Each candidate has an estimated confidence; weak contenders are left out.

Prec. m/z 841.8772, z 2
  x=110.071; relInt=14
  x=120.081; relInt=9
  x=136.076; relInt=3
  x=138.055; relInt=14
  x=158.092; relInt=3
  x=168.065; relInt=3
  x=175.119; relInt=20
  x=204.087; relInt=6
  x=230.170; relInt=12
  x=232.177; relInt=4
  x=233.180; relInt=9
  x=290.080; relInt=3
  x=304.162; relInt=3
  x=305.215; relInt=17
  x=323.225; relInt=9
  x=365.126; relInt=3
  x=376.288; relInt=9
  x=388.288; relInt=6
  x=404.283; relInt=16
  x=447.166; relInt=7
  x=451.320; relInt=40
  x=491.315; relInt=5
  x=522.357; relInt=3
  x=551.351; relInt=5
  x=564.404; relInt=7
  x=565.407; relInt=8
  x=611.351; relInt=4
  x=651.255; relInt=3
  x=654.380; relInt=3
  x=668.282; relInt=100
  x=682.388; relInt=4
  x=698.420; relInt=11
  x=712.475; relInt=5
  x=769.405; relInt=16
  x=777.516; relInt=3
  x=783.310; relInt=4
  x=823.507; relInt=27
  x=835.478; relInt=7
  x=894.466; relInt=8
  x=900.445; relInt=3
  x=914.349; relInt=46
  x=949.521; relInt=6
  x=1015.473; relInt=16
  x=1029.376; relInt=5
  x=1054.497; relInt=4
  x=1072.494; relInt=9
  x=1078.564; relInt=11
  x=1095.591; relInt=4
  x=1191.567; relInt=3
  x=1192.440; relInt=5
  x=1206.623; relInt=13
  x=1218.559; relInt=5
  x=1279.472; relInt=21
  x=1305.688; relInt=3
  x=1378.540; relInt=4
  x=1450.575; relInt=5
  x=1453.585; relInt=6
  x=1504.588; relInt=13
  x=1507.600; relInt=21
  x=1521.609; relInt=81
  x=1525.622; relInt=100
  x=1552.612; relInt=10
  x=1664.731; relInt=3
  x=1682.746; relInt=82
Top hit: [TMTpro]-VSYDMDGFC[Carbamidomethyl]ER
Certainty: firm
Modified residues: a TMTpro tag on the N-terminus and carbamidomethylation on C9
Theoretical neutral mass: 1681.7401 Da
Precursor mass error: -0.1 ppm
Matched intensity: 45%
Peak annotations:
* 120.081 = Imm-F
* 136.076 = Imm-Y
* 158.092 = y1-NH3
* 175.119 = y1
* 304.162 = y2
* 305.215 = intact tag
* 365.126 = internal GFC[Carbamidomethyl]
* 376.288 = a1
* 404.283 = b1
* 447.166 = y3-NH3
* 491.315 = b2
* 651.255 = y5-NH3
* 654.380 = b3
* 668.282 = y5
* 769.405 = b4
* 783.310 = y6
* 900.445 = b5
* 914.349 = y7
* 1015.473 = b6
* 1029.376 = y8
* 1072.494 = b7
* 1192.440 = y9
* 1279.472 = y10
* 1682.746 = precursor

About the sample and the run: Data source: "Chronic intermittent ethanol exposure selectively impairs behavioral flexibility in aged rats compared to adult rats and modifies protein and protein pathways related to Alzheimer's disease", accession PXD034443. Source organism: Rattus norvegicus. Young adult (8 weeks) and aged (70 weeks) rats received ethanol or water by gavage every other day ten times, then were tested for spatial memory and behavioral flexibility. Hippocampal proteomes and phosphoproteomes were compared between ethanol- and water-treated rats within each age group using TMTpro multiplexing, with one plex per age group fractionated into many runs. Recorded for this sample: material: hippocampus; time: aged (70 weeks old at start); tmt mix: ethanol gavage and water gavage rats; fraction: 16. enzyme=trypsin. Which instrument? Q Exactive HF.